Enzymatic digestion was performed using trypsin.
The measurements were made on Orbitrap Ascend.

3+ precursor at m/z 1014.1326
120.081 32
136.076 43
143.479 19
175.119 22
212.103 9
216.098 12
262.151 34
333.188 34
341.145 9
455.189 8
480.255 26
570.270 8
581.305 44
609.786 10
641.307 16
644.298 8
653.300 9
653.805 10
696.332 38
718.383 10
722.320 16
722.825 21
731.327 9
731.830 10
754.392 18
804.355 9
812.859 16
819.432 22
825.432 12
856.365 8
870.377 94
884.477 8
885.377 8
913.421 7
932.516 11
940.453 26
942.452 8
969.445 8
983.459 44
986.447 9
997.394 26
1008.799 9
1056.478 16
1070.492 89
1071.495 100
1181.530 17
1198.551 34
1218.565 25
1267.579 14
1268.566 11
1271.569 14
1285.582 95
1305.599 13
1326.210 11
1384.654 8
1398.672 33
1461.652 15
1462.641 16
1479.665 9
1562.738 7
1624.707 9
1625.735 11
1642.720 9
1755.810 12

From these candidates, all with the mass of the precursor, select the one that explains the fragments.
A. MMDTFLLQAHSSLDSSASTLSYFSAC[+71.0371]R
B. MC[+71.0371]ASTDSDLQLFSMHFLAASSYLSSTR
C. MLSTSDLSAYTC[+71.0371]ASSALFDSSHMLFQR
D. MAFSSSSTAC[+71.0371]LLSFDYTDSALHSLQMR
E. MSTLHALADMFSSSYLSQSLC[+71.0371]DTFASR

E - MSTLHALADMFSSSYLSQSLC[+71.0371]DTFASR. The number of matched b and y ions is 2 for A, 1 for B, 3 for C, 4 for D and 25 for E.

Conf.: 0.90
Interpreted peaks: imm. F (120.081), imm. Y (136.076), y1 (175.119), internal-SQ (216.098), y2 (262.151), y3 (333.188), y4 (480.255), b5 (570.270), y5 (581.305), b11++ (609.786), b6 (641.307), b12-H2O++ (644.298), b12++ (653.300), b12++ iso1 (653.805), y6 (696.332), b14-H2O++ (731.327), b14-H2O++ iso1 (731.830), b7 (754.392), b15-H2O++ (812.859), b8 (825.432), y7 (870.377), b9 (940.453), y8 (983.459), y9 (1070.492), b10 (1071.495), y10-NH3 (1181.530), y10 (1198.551), b11 (1218.565), y11-H2O (1267.579), y11-NH3 (1268.566), y11 (1285.582), b12 (1305.599), y12 (1398.672), b14-H2O (1461.652), b14 (1479.665), b15-H2O (1624.707), b15 (1642.720), b16 (1755.810)